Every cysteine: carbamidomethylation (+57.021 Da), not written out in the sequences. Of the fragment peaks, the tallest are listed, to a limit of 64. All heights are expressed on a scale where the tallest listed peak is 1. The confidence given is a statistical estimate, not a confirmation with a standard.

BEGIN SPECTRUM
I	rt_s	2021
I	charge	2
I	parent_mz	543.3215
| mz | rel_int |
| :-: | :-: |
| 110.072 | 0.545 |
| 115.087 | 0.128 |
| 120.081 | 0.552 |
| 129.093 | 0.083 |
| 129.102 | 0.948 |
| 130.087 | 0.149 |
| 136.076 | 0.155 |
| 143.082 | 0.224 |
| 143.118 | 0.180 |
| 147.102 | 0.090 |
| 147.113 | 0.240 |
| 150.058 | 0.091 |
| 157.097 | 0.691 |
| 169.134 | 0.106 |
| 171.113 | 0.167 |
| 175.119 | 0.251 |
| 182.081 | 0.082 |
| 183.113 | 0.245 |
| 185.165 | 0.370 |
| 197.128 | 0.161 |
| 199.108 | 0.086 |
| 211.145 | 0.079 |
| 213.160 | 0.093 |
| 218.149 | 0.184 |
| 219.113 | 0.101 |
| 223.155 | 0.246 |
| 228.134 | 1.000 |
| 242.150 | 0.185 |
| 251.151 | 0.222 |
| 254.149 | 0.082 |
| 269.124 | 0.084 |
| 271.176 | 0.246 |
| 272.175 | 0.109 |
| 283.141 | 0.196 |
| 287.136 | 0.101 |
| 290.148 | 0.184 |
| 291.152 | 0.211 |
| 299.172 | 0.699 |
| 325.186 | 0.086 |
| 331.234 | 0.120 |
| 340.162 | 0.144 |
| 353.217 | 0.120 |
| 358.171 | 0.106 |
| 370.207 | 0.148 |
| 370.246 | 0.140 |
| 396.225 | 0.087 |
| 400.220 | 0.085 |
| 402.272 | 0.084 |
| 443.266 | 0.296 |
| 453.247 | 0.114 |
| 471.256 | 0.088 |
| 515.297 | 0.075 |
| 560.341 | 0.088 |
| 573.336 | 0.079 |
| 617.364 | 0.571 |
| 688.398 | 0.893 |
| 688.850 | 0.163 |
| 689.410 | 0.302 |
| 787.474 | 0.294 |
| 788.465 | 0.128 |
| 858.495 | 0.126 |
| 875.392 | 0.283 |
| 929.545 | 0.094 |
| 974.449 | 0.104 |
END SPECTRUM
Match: GVAAVAGGTALAK
Chance of being right: 0.99
Modifications: none; Chemical formula: C47H84N14O15; Precursor mass error: +4.0 ppm; Bond coverage: 10 of 12; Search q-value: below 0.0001; Measured neutral mass: 1084.628 Da; Stretches of unproven order: G1-V2, G8-T9
Fragment ions: 228.134 (b3), 129.102 (a2), 688.398 (y8), 299.172 (b4), 157.097 (b2), 617.364 (y7), 787.474 (y9), 271.176 (a4), 147.113 (y1), 143.082 (int AA), 242.150 (int VAA), 218.149 (y2), 143.118 (int VA-CO), 171.113 (int VA), 130.087 (y1-NH3), 115.087 (int AA-CO), 331.234 (y3), 287.136 (int AGGT), 929.545 (y11), 560.341 (y6), 402.272 (y4)

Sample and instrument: The sample comes from Chlamydomonas reinhardtii. Digestion: trypsin. Setup: Q Exactive HF, HCD.